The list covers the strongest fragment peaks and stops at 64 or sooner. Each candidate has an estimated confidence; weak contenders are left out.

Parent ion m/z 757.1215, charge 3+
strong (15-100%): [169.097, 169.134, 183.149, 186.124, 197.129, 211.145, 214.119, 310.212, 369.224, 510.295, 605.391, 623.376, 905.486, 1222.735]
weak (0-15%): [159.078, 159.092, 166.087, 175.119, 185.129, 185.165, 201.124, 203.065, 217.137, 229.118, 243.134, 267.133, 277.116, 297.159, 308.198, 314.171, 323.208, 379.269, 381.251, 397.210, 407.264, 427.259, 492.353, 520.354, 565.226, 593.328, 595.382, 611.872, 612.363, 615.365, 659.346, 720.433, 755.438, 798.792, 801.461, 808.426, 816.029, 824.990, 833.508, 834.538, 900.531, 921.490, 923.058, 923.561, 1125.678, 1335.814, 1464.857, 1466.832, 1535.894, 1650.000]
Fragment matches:
175.119,y(1)
369.224,y(3)
615.365,y(5)
801.461,y(7)
900.531,y(8)
1125.678,y(10)
1222.735,y(11)
611.872,y(11)(2+)
1335.814,y(12)
1464.857,y(13)
1535.894,y(14)
824.990,y(15)(2+)
923.058,y(17)(2+)
214.119,b(2)
186.124,a(2)
169.134,int(VP-28)
183.149,int(PL-28)
185.129,int(IA)
197.129,int(VP)
211.145,int(PL)
243.134,int(EL)
308.198,int(PLP)
310.212,int(VPL)
314.171,int(IAE)
323.208,int(PPK)
381.251,int(PVIA)
407.264,int(VPLP)
510.295,int(PVIAE)
623.376,int(PVIAEL)
923.561,y(17)(2+) isotope
Candidate peptides:
1) NVPLPVIAELPPKVSVFVPPR with an M+1 precursor, 0.90
Modified residues: none | Molecular formula: C109H178N26O26 | Bonds covered: 13 of 20 | Observed mass: 2268.343 Da (M+1 peak) | Residues the ladder does not order: N1-V2, P3-L4, P5-V6, P12-K13, S15-V16, F17-V18

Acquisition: Source species: Homo sapiens. Experimental condition: material: colon mucosa biopsy; clinical group: rheumatoid arthritis, gastrointestinal healthy; method: label-free LC-MS/MS, Q Exactive Plus, positive DDA. The digestion used trypsin. Fragmentation type: HCD.